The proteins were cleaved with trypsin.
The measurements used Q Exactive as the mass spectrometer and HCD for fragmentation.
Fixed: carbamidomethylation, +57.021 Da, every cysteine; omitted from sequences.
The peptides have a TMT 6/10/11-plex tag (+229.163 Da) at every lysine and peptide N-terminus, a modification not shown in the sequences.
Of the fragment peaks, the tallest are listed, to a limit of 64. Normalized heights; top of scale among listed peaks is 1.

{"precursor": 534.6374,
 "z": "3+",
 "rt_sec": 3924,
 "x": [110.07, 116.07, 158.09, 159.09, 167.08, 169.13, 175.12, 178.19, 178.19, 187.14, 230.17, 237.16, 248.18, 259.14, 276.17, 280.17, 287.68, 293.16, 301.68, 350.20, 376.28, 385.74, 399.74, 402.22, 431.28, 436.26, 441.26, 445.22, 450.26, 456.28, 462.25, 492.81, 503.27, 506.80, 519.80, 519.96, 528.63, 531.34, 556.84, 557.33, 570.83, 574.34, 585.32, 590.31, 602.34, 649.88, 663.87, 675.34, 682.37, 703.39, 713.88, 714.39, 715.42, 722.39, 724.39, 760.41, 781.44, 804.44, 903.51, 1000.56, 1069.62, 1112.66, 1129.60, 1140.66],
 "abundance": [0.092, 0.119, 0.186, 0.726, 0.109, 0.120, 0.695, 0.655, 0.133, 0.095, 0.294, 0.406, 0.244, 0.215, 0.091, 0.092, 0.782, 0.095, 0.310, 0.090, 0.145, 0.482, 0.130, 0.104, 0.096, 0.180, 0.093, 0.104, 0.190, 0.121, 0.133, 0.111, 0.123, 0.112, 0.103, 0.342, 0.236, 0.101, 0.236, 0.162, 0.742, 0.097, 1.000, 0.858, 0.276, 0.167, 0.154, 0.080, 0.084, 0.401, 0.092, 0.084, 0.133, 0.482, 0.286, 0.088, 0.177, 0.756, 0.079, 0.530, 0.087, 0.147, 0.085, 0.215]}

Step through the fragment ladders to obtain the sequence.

A neutral mass of 1600.890 Da follows from the precursor at m/z 534.6374 with charge 3+.

Take water plus a proton (19.018) as the start and read the y series from the C-terminus:
y1 175.12: +156.10 = R
y2 276.17: +101.05 = T
y3 462.25: +186.08 = W
y ion 590.31: +128.06 = a gap (could be Q, or A + G, in either order)
y ion 703.39: +113.08 = L/I
y ion 804.44: +101.05 = T
y ion 903.51: +99.07 = V
y ion 1000.56: +97.05 = P
y ion 1129.60: +129.04 = E
Going from the last y ion to the whole peptide (MH+): 472.30 = a gap (could be R + S, after taking off the terminal +229.16, in either order)

b series, N-terminal end first, starting from the mass of a proton (1.007):
b ion 1069.62: +1068.61 = a stretch that the mass alone does not identify
b ion 1140.66: +71.04 = A
MH+ less water exceeds the last b ion by 443.23, corresponding to a stretch that the mass alone does not identify

Across the two ladders, b 1069.62 to the complement of y 590.31: 57.03 = G

Result: <472.30>EPVTLGAWTR, incomplete where a mass is shown. Each L may be isoleucine.

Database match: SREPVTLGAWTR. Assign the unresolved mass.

(+229.16)-SR accounts for the 472.30 gap (calc. 472.296).
Total: 1600.889 Da calculated, 1600.890 Da from the precursor.

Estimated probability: 0.99
Assigned peaks: y1-17 at 158.09, immonium W at 159.09, y1 at 175.12, whole tag at 230.17, b2^2+ at 237.16, y2-17 at 259.14, y2 at 276.17, b3-17^2+ at 293.16, b3^2+ at 301.68, b4^2+ at 350.20, b5^2+ at 399.74, b6-18^2+ at 441.26, y3-17 at 445.22, b6^2+ at 450.26, b2-17 at 456.28, y3 at 462.25, b7^2+ at 506.80, precursor-18^3+ at 528.63, b9^2+ at 570.83, b3-17 at 585.32, y5 at 590.31, b10^2+ at 663.87, b4-17 at 682.37, y6 at 703.39, b11^2+ at 714.39, b5-17 at 781.44, y7 at 804.44, y8 at 903.51, y9 at 1000.56, b8 at 1069.62, a9 at 1112.66, y10 at 1129.60, b9 at 1140.66